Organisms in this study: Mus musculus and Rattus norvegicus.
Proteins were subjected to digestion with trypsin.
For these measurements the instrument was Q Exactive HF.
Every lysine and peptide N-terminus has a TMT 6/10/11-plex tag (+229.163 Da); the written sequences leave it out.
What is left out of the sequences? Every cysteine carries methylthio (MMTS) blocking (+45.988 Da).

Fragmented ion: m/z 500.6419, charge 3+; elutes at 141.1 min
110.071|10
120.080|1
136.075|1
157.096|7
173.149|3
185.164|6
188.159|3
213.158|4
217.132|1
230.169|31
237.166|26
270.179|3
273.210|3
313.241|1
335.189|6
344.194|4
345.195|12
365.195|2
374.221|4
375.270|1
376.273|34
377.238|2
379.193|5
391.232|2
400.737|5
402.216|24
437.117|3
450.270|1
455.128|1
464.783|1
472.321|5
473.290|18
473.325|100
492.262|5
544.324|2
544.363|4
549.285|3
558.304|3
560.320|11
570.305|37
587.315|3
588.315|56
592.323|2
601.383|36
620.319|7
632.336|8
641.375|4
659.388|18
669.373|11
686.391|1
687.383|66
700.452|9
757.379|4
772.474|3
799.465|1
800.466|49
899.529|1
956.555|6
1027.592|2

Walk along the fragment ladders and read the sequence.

Precursor record: m/z 500.6419 | charge 3+ | neutral mass 1498.904 Da.

y series, C-terminal residue first, counted from water plus a proton (19.018):
y1 376.273: +357.255 = K(+229.16)
y2 473.325: +97.052 = P
y3 544.363: +71.038 = A
y4 601.383: +57.020 = G
y5 700.452: +99.069 = V
End of the y ladder to MH+: 799.46 = an open gap

b series from the N-terminal end, starting value H+ (1.007):
b1 345.195: +344.188 = D with the terminal +229.16
b2 402.216: +57.021 = G
b? 588.315: +186.099 = perhaps W, or S + V (order unknown)
b? 687.383: +99.068 = V
b? 800.466: +113.083 = L/I
b? 899.529: +99.063 = V
b? 956.555: +57.026 = G
b? 1027.592: +71.037 = A
Remaining mass between the last b ion and MH+ - H2O: 454.31 = perhaps K(+229.16) + P (order unknown)

Putting the steps together: DG[186.099 Da]VLVGAPK. This is not a full sequence. L is written for L/I.

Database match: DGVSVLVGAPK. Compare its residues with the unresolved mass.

186.099 Da is VS, whose residues add up to 186.100.
The peptide's calculated mass is 1498.912 Da.

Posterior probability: 0.99
Peak identities:
473.325 y2
687.383 b5
588.315 b4
800.466 b6
570.305 b4-H2O
601.383 y4
376.273 y1
230.169 tag ion
237.166 y2^2
402.216 b2
473.290 a3
659.388 a5
345.195 b1
669.373 b5-H2O
560.320 a4
700.452 y5
157.096 int(GV)
956.555 b8
185.164 int(VL-CO)
544.363 y3
213.158 int(VL)
374.221 a2
772.474 a6
270.179 int(LVG)
1027.592 b9
899.529 b7